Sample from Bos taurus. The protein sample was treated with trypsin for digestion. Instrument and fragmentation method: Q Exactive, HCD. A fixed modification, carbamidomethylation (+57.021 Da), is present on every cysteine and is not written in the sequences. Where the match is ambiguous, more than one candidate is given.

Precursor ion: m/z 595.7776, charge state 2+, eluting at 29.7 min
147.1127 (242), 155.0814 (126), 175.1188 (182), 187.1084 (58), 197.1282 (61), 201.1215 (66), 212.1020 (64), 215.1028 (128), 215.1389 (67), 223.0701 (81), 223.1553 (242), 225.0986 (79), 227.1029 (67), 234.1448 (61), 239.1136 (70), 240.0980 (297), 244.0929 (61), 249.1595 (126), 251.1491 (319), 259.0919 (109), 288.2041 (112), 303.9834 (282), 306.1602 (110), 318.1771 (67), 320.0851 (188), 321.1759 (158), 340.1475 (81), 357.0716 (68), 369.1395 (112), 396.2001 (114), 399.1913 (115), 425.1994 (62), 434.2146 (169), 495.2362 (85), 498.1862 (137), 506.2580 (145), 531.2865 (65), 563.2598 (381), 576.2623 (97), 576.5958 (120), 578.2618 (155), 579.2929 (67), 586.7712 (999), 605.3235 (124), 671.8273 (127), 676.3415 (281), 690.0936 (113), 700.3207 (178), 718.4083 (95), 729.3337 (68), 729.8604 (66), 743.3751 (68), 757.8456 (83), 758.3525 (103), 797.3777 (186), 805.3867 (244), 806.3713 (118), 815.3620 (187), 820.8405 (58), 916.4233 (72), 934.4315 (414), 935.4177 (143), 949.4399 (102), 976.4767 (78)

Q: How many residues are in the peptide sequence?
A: The peptide is 9 residues long.

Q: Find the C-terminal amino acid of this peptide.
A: R (arginine).

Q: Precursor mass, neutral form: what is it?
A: 1189.541 Da, which is the difference m/z − 1.00728 multiplied by 2.

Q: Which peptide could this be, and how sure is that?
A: QQEELEQMR
Certainty: very strong
Could also be: -

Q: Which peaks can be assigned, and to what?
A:
- y1, 175.1188
- y2, 306.1602
- y3, 434.2146
- y4, 563.2598
- y5, 676.3415
- y6, 805.3867
- y7, 934.4315
- y7-H2O, 916.4233
- b2-H2O, 239.1136
- b2-NH3, 240.0980
- b3-NH3, 369.1395
- b4-NH3, 498.1862
- prec-H2O(2+), 586.7712

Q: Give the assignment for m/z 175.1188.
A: m/z 175.1188 is y1: the last residue (R), charge 1+.

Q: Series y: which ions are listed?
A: y1, y2, y3, y4, y5, y6 and y7.

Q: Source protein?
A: Centrosomal protein of 120 kDa (CEP120, A0JN62), residues 874 to 882.

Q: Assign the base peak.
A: The identity of the m/z 586.7712 peak is prec-H2O(2+): the whole peptide after loss of water.